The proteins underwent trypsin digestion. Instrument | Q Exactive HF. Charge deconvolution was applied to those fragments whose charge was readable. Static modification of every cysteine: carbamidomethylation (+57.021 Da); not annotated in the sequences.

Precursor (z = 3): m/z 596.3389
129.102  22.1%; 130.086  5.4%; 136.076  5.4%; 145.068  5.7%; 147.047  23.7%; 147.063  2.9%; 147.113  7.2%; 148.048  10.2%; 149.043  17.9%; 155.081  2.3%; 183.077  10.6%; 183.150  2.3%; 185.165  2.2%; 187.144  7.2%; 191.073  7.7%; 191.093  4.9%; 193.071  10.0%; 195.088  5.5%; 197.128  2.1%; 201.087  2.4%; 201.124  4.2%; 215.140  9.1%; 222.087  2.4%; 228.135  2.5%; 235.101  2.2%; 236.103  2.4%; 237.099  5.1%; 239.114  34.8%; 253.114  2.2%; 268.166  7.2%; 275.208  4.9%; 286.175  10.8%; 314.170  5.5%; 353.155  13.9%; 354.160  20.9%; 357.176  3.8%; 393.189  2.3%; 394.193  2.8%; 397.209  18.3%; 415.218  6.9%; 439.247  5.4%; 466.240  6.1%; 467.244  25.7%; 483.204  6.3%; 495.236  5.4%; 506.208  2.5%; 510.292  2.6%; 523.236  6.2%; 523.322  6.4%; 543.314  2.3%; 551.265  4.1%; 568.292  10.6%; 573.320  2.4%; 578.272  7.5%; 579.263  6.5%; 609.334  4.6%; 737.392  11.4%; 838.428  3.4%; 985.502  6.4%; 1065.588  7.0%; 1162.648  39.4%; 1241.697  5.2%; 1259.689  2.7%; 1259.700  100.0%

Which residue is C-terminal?
Lysine, K.

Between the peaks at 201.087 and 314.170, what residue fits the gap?
The two peaks differ by 113.083; this matches leucine or isoleucine (L/I), residue mass 113.084.

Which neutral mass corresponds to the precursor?
Mass (neutral) 1785.995 Da, computed as (m/z − 1.00728) × 3.

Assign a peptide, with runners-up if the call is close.
(ac)-SAITIPPGGTIVDTFKK, high

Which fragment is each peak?
- 147.113: y_1
- 275.208: y_2
- 523.322: y_4
- 1065.588: y_10
- 1162.648: y_11
- 1259.700: y_12
- 201.087: b_2
- 314.170: b_3
- 415.218: b_4
- 129.102: y_1-H2O
- 130.086: y_1-NH3
- 573.320: y_11-NH3++
- 1241.697: y_12-H2O
- 183.077: b_2-H2O
- 397.209: b_4-H2O
- 510.292: b_5-H2O
- 286.175: a_3

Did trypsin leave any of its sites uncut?
The chain stayed uncut after K16, which makes 1.

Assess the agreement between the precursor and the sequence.
Calc. m/z 596.3365, error +4.0 ppm.